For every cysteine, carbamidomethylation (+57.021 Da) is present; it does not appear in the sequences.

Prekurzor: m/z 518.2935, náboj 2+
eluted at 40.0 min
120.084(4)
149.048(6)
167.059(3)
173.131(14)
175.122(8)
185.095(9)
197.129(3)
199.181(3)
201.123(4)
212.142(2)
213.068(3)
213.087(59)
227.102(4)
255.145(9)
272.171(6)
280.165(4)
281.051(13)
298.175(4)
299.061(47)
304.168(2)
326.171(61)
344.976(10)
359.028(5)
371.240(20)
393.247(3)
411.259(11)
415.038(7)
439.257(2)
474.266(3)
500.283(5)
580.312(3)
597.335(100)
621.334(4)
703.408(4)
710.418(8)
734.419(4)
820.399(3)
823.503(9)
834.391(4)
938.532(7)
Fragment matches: 272.171 -> y2 +PR | 371.240 -> y3 +V | 500.283 -> y4 +E | 597.335 -> y5 +P | 710.418 -> y6 +I | 823.503 -> y7 +L | 938.532 -> y8 +D | 213.087 -> b2 +PD | 326.171 -> b3 +L | 439.257 -> b4 +I | 255.145 -> y2-NH3 | 580.312 -> y5-NH3 | 298.175 -> a3 | 411.259 -> a4 | 197.129 -> int VP | 227.102 -> int PE
Plausible peptides:
  PDLIPEVPR	0.99
Elemental formula: C47H78N12O14 | Mass error: -3.5 ppm | Explained intensity: 64% | Backbone bonds with an ion: 7 of 8 | Source protein: G protein-coupled receptor kinase 6 (GRK6, P43250) | Species: Homo sapiens | Neutral mass: 1034.572 Da

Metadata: The material is from Homo sapiens. Note that fragmentation was by HCD.